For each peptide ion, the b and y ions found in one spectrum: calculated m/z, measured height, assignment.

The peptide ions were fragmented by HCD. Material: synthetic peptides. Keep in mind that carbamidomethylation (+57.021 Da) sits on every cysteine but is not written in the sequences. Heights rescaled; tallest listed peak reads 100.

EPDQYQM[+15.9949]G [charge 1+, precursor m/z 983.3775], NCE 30
223.075/90 <y2>;351.133/100 <y3>;470.188/42 <b4>;514.197/65 <y4>;633.251/39 <b5>;761.310/29 <b6>

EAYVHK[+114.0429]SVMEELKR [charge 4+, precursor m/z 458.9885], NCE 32
175.119/36 <y1>;201.087/6 <b2>;208.653/27 <y3++>;273.174/6 <y4++>;303.214/33 <y2>;337.695/9 <y5++>
403.215/40 <y6++>;416.298/43 <y3>;452.750/15 <y7++>;457.578/53 <y10+++>;490.601/35 <y11+++>;496.266/27 <y8++>
544.956/24 <y12+++>;545.341/63 <y4>;568.635/10 <y13+++>;617.335/17 <y9++>;674.383/100 <y5>;685.864/33 <y10++>
735.398/6 <y11++>;805.424/68 <y6>;904.492/11 <y7>;991.524/17 <y8>

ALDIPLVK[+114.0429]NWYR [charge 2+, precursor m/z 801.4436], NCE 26
175.119/2 <y1>;185.128/5 <b2>;300.155/59 <b3>;338.182/3 <y2>;413.239/13 <b4>;510.292/2 <b5>
524.262/2 <y3>;595.327/69 <y8++>;623.376/2 <b6>;638.305/6 <y4>;651.870/13 <y9++>;709.383/4 <y10++>
722.445/3 <b7>;880.442/15 <y5>;964.583/2 <b8>;979.511/8 <y6>;1092.595/6 <y7>;1189.648/100 <y8>
1302.732/1 <y9>;1417.759/3 <y10>

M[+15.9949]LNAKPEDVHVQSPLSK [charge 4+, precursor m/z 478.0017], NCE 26
147.113/14 <y1>;222.644/7 <y4++>;234.145/14 <y2>;261.127/14 <b2>;347.229/4 <y3>;375.170/4 <b3>
379.724/11 <y7++>;445.902/43 <y12+++>;448.253/14 <y8++>;488.600/11 <y13+++>;497.788/71 <y9++>;507.750/7 <b9++>
512.279/11 <y14+++>;531.314/21 <y5>;550.293/100 <y15+++>;555.301/11 <y10++>;576.279/7 <b10++>;587.988/36 <y16+++>
619.822/7 <y11++>;659.372/25 <y6>;668.349/93 <y12++>;732.396/4 <y13++>;733.359/7 <b13++>;758.441/18 <y7>
1014.492/4 <b9>

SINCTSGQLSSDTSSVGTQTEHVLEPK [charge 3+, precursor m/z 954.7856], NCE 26
201.123/38 <b2>;244.166/100 <y2>;315.166/62 <b3>;486.292/12 <y4>;619.822/12 <y11++>;907.942/38 <y17++>
951.458/100 <y18++>;1008.000/75 <y19++>;1100.540/88 <y21++>;1144.056/100 <y22++>;1194.580/88 <y23++>;1238.638/50 <y11>
1274.595/12 <y24++>;1331.617/12 <y25++>

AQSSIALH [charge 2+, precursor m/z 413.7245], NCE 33
156.077/100 <y1>;200.103/27 <b2>;269.161/28 <y2>;287.135/2 <b3>;340.198/25 <y3>;453.282/7 <y4>
540.314/7 <y5>;627.346/24 <y6>

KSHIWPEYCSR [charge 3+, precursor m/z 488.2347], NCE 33
175.119/10 <y1>;216.134/1 <b2>;262.151/6 <y2>;293.126/2 <y4++>;326.682/12 <b5++>;353.193/11 <b3>
375.208/4 <b6++>;406.174/38 <y6++>;422.182/24 <y3>;439.730/2 <b7++>;466.277/29 <b4>;521.261/1 <b8++>
585.245/77 <y4>;652.357/12 <b5>;714.288/44 <y5>;811.340/100 <y6>;878.452/2 <b7>;997.420/3 <y7>

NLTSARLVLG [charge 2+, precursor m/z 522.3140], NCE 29
189.123/16 <y2>;228.134/27 <b2>;329.182/5 <b3>;378.722/5 <b7++>;428.256/2 <b8++>;557.377/2 <y5>
643.352/2 <b6>;715.446/33 <y7>;756.436/7 <b7>;816.494/100 <y8>;855.505/22 <b8>;929.578/1 <y9>

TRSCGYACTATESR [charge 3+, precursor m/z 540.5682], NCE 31
175.119/12 <y1>;246.624/3 <y4++>;258.156/3 <b2>;262.151/24 <y2>;281.624/6 <b5++>;282.143/2 <y5++>
332.667/3 <y6++>;363.155/21 <b6++>;391.194/19 <y3>;398.674/23 <b7++>;412.682/12 <y7++>;448.201/2 <y8++>
478.689/4 <b8++>;492.241/94 <y4>;505.219/4 <b4>;562.240/56 <b5>;563.278/93 <y5>;664.326/100 <y6>
725.304/82 <b6>;796.341/95 <b7>;824.357/52 <y7>;895.394/19 <y8>;956.371/15 <b8>;1057.419/3 <b9>
1128.456/2 <b10>

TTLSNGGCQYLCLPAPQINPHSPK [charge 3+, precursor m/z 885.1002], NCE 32
147.113/3 <y1>;203.103/20 <b2>;244.166/14 <y2>;316.187/4 <b3>;331.198/13 <y3>;403.219/5 <b4>
468.257/5 <y4>;509.277/60 <y9++>;517.262/2 <b5>;544.796/5 <y10++>;565.309/35 <y5>;593.322/16 <y11++>
631.305/2 <b7>;649.864/5 <y12++>;679.352/17 <y6>;729.880/1 <y13++>;791.335/2 <b8>;792.436/14 <y7>
919.394/10 <b9>;920.495/3 <y8>;1017.548/60 <y9>;1069.020/2 <y19++>;1082.457/9 <b10>;1088.585/11 <y10>
1126.041/2 <y20++>;1185.637/100 <y11>;1195.541/4 <b11>;1205.568/1 <b22++>;1298.722/11 <y12>;1355.572/1 <b12>
1458.752/10 <y13>;1468.656/3 <b13>;1571.836/4 <y14>;1734.900/1 <y15>